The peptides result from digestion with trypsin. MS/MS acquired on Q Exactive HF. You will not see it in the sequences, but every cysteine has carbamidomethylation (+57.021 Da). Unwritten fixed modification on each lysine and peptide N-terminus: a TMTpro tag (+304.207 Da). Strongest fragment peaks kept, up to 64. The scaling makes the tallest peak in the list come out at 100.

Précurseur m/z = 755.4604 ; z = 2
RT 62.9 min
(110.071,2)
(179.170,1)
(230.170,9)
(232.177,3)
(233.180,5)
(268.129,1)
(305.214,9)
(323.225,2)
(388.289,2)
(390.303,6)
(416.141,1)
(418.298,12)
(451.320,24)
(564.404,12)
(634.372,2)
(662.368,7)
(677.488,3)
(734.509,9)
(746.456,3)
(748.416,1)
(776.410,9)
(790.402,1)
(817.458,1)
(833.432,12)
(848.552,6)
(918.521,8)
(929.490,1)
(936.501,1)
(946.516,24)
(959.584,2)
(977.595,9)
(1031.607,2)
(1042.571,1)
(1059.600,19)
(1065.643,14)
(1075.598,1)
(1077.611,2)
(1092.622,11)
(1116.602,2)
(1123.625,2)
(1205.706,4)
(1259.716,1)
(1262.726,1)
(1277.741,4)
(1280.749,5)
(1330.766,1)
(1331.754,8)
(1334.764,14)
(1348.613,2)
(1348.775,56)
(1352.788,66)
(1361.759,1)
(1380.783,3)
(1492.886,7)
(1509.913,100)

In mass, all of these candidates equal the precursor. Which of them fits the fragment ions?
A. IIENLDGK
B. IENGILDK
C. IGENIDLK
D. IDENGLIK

IDENGLIK, labeled D. Number of matched b and y ions: 4 for A, 4 for B, 6 for C and 13 for D.

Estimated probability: 99%
Fragment ions: intact tag (305.214) | a1 (390.303) | DENG internal (416.141) | b1 (418.298) | y1 (451.320) | y2 (564.404) | a3 (634.372) | b3 (662.368) | y3 (677.488) | y4 (734.509) | parent-H2O++ (746.456) | a4 (748.416) | b4 (776.410) | b5 (833.432) | y5 (848.552) | a6 (918.521) | b6-NH3 (929.490) | b6 (946.516) | y6-H2O (959.584) | y6 (977.595) | a7 (1031.607) | b7-NH3 (1042.571) | b7 (1059.600) | y7-NH3 (1075.598) | y7 (1092.622) | parent (1509.913)